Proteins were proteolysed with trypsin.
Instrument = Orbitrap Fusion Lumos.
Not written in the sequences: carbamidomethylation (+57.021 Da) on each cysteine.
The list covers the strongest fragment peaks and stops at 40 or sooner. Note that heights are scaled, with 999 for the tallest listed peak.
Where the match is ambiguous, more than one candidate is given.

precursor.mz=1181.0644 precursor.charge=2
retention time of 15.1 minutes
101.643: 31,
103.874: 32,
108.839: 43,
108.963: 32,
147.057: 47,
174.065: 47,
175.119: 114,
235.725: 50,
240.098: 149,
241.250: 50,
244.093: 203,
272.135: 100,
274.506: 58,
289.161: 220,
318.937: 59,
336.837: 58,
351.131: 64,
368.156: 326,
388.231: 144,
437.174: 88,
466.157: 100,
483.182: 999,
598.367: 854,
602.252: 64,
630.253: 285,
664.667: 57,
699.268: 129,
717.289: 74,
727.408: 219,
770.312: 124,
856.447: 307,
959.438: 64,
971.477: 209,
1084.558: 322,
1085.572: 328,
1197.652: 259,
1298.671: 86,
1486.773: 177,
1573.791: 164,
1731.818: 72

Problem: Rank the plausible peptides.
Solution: (-17.03)-QQQDFSASSTTILDEEPIVNR 99%

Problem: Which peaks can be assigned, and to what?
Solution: 483.182: b_4 | 598.367: y_5 | 368.156: b_3 | 1084.558: y_9 | 856.447: y_7 | 630.253: b_5 | 1197.652: y_10 | 289.161: y_2 | 727.408: y_6 | 971.477: y_8 | 244.093: int(QD) | 1486.773: y_13 | 1573.791: y_14 | 240.098: b_2 | 388.231: y_3 | 699.268: b_6-H2O | 770.312: b_7-H2O | 175.119: y_1 | 466.157: b_4-NH3 | 272.135: y_2-NH3 | 717.289: b_6 | 602.252: a_5 | 351.131: b_3-NH3